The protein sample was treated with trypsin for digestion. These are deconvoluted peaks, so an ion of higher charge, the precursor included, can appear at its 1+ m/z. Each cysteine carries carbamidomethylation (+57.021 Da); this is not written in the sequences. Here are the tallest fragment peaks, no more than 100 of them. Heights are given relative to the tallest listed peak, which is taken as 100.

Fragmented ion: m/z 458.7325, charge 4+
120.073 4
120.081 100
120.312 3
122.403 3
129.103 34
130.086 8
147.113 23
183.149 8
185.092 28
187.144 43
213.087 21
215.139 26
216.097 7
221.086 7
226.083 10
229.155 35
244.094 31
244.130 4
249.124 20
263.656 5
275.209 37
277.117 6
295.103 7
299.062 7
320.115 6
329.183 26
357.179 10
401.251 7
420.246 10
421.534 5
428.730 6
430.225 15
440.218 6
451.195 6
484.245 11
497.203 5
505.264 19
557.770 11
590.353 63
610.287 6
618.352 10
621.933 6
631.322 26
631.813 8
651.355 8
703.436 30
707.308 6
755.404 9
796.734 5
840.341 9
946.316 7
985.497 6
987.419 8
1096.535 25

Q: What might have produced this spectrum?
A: TLNEIFEETHLN[+0.9840]DKK
ID confidence: highly likely, 95%

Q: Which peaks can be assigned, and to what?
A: 147.113 is y1, 275.209 is y2, 505.264 is y4, 618.352 is y5, 755.404 is y6, 428.730 is y7++, 985.497 is y8, 557.770 is y9++, 215.139 is b2, 329.183 is b3, 129.103 is y1-H2O, 130.086 is y1-NH3, 244.130 is y4-H2O++, 484.245 is y8-H2O++, 1096.535 is y9-H2O, 440.218 is b4-H2O, 187.144 is a2, 216.097 is NE-CO internal, 226.083 is NE-H2O internal, 244.094 is NE internal, 249.124 is FE-CO internal, 277.117 is FE internal, 357.179 is LNE internal, 497.203 is EETH internal, 120.081 is imm(F)

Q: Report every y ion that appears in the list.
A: y1, y2, y4, y5, y6, y7, y8 and y9.

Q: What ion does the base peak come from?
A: m/z 120.081 is labelled imm(F), which refers to the immonium ion of phenylalanine.

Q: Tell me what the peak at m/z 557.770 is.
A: For m/z 557.770, the assignment is y9++: the last 9 residues (EETHLNDKK), charge 2+.

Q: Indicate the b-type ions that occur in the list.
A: b2 and b3.